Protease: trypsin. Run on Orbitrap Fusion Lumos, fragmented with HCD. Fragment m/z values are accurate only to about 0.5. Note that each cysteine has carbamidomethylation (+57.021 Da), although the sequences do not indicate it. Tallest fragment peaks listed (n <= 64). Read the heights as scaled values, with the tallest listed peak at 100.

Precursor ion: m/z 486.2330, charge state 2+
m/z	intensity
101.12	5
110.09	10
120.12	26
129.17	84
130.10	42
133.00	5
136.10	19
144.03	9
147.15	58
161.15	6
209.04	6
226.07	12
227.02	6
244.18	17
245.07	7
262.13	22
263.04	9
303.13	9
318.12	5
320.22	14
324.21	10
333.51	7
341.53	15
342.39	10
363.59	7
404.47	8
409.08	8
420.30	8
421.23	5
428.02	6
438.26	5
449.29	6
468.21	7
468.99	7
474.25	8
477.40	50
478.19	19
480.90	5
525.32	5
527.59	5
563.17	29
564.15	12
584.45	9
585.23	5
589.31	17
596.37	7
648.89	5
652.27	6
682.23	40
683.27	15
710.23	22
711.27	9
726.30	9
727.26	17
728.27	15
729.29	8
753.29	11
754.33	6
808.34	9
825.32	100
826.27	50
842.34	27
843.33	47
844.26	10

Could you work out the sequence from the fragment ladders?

Precursor at m/z 486.2330 and 2+, hence neutral mass 970.451 Da.

The y ions, taken from the C-terminus, build up from water plus a proton (19.018):
y1 147.15: +128.13 = K/Q
y2 262.13: +114.98 = D
y3 409.08: +146.95 = F
y5 652.27: +243.19 = a gap that may be D + K/Q, or E + N, or G + W, or R + S (this step gives no order)
y6 808.34: +156.07 = R
MH+ minus the last y ion: 163.12 = Y

Starting from a proton (1.007), the b series reads from the N-terminus:
b2 320.22: +319.21 = a gap that may be R + Y (this step gives no order)
b3 449.29: +129.07 = E
b4 563.17: +113.88 = N
b5 710.23: +147.06 = F
b6 825.32: +115.09 = D
Between the last b ion and the whole peptide (MH+ - H2O): 128.13 = K/Q

Match: YRENFDK, calculated mass 970.451 Da. These steps cannot tell K from Q.

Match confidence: 0.99
Ion assignments:
imm. F	120.12
y(1)-H2O	129.17
y(1)	147.15
y(2)-H2O	244.18
y(2)	262.13
b(2)-NH3	303.13
b(2)	320.22
y(3)	409.08
b(3)	449.29
precursor-H2O^2+	477.40
b(4)	563.17
b(4) iso1	564.15
y(5)	652.27
b(5)	710.23
b(5) iso1	711.27
y(6)	808.34
b(6)	825.32
b(6) iso1	826.27